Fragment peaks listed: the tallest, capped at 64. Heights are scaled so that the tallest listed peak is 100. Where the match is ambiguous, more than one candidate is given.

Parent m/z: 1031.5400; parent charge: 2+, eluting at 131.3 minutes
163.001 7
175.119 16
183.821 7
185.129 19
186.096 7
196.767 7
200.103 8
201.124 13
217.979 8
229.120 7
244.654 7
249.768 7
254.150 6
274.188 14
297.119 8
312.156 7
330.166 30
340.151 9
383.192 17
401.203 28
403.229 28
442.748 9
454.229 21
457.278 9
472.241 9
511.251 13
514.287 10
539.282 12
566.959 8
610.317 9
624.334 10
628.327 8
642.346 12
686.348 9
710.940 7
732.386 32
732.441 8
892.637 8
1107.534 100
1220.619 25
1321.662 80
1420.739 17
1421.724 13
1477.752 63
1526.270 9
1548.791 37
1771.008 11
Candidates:
* AISELAGVTLPYDTLDEVR	0.99
PTMs: none
Mass error: +1.2 ppm
Cleavages seen: 12 of 18
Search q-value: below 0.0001
Neutral mass: 2061.065 Da
Residues whose order the peaks leave open: A1-I2, S3-E4, P11-D13, T14-D16
Fragment ions: 1107.534 y9+; 1321.662 y11+; 1477.752 y13+; 1548.791 y14+; 732.386 y6+; 330.166 int(ISE); 403.229 y3+; 401.203 b4+; 1220.619 y10+; 185.129 b2+; 383.192 b4-H2O+; 1420.739 y12+; 175.119 y1+; 274.188 y2+; 201.124 int(IS); 642.346 b7+; 514.287 b5+; 624.334 b7-H2O+; 312.156 int(ISE-H2O); 229.120 int(LD); 254.150 b3-H2O+

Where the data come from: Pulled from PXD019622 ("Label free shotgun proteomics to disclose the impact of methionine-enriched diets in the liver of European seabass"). Derived from Dicentrarchus labrax. The sample: material: liver; time: 85 days of feeding. Digestion: trypsin. MS instrument: Q Exactive.